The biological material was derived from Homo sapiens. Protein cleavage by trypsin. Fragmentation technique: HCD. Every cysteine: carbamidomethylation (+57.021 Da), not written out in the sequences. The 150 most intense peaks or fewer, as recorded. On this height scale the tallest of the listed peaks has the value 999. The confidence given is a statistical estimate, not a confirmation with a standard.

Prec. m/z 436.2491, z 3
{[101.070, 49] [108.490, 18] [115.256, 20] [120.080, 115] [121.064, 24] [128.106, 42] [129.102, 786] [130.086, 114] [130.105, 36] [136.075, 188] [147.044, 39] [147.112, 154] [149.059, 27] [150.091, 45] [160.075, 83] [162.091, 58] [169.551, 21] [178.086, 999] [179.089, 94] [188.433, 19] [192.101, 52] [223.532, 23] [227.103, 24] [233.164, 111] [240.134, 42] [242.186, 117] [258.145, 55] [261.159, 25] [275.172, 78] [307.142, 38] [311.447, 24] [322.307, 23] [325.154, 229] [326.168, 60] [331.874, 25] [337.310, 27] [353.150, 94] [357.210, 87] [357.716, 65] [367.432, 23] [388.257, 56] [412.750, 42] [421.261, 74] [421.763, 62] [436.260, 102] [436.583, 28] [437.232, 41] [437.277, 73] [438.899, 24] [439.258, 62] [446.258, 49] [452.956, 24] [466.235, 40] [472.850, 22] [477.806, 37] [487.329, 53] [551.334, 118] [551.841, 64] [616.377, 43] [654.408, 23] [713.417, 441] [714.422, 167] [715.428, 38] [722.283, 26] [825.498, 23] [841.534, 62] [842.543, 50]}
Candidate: [+42.0106]-YFLKPEVLQK (99%)
Modified residues: acetylation on the N-terminus | Formula: C64H99N13O16 | Calculated mass: 1305.7333 Da | Bond coverage: 9 of 9 | Measured neutral mass: 1305.725 Da | Stretches of unproven order: none
Matched peaks: y1 (147.112), y2 (275.172), y3 (388.257), y4 (487.329), y5 (616.377), y6 (713.417), y6++ (357.210), y7++ (421.261), y8++ (477.806), y9++ (551.334), b2 (353.150), b3 (466.235), y1-H2O (129.102), y1-NH3 (130.086), y2-NH3 (258.145), y7-NH3++ (412.750), a1 (178.086), a2 (325.154), internal-PE (227.103), internal-FL-CO (233.164), internal-LK (242.186), internal-FL (261.159), internal-PEVL (439.258), imm. Q (101.070), imm. F (120.080), imm. Y (136.075), y1-H2O iso1 (130.105), a1 iso1 (179.089), y7++ iso1 (421.763), y6 iso1 (714.422), y6 iso2 (715.428)